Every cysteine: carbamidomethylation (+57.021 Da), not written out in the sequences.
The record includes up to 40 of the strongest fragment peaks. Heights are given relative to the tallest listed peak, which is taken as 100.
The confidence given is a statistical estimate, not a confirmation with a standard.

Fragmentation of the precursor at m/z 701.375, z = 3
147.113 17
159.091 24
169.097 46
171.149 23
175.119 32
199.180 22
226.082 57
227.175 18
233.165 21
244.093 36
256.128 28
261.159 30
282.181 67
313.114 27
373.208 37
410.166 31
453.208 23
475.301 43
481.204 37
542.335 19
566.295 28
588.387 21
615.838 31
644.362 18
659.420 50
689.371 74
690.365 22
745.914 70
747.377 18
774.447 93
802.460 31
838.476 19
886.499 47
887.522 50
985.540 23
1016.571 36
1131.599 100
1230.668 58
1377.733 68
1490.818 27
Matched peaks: 175.119: y1 +R, 475.301: y4 +ATK, 588.387: y5 +I, 659.420: y6 +A, 774.447: y7 +D, 887.522: y8 +I, 1016.571: y9 +E, 1131.599: y10 +D, 1230.668: y11 +V, 615.838: y11²⁺, 1377.733: y12 +F, 689.371: y12²⁺, 1490.818: y13 +I, 745.914: y13²⁺, 802.460: y14²⁺ +I, 886.499: y16²⁺ +PA, 244.093: b2 +EN, 226.082: b2-H2O, 313.114: b3-H2O, 410.166: b4-H2O, 481.204: b5-H2O, 169.097: int(PA), 199.180: int(II-CO), 227.175: int(II), 233.165: int(IF-CO), 256.128: int(SPA), 261.159: int(IF), 282.181: int(PAI), 542.335: int(PAIIF)
What it could be: {"ENSPAIIFVDEIDAIATKR": "near certain, 99%"}
Mods: none
Monoisotopic mass: 2101.1055 Da
Intensity explained: 83%
Cleavages seen: 14 of 18
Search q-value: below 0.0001
Protein's organism: Nasonia vitripennis

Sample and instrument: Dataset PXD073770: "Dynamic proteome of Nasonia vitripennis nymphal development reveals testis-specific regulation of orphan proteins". In terms of species, the sample is from Nasonia vitripennis. The sample was digested using trypsin. Spectra from Q Exactive HF.